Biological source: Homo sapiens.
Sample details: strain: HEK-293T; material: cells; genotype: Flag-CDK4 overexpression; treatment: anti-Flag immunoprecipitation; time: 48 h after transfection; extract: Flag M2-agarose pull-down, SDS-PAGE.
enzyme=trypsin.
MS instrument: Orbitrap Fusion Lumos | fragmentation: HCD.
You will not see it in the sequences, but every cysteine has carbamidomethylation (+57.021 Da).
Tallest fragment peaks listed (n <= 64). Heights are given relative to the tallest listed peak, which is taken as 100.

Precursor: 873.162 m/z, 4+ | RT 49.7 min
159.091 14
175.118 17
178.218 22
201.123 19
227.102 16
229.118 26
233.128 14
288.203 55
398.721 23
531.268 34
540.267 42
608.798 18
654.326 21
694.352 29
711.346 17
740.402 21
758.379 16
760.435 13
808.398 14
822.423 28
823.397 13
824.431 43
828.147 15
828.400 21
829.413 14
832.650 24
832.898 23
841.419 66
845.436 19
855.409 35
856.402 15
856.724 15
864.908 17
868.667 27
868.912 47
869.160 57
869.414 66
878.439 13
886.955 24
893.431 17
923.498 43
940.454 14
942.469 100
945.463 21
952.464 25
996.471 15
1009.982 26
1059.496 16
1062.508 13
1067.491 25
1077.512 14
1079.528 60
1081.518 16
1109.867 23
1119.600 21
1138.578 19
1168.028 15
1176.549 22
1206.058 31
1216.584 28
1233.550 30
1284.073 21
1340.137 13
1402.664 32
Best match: YPIEHGIITNW[Dioxidation]DDMEKIWHHTFYNELR
How sure: strong, 90%
Not ruled out: n/a
Calculated monoisotopic mass: 3488.6248 Da | Share of listed intensity explained: 61% | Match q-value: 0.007
Explained peaks: y1 at 175.118, y2 at 288.203, y5 at 694.352, y6 at 841.419, y7 at 942.469, y8 at 1079.528, y8++ at 540.267, y9 at 1216.584, y9++ at 608.798, y10 at 1402.664, y11++ at 758.379, y12++ at 822.423, y13++ at 886.955, y14++ at 952.464, y15++ at 1009.982, y16++ at 1067.491, y18++ at 1233.550, y19++ at 1284.073, y23+++ at 996.471, b8 at 923.498, b19++ at 1206.058, y8-NH3 at 1062.508, y8-H2O++ at 531.268, y13-NH3++ at 878.439, a2 at 233.128, p-H2O++++ at 868.667, p-NH3++++ at 868.912, imm. W at 159.091, p-NH3++++ M+1 at 869.160, p-NH3++++ M+2 at 869.414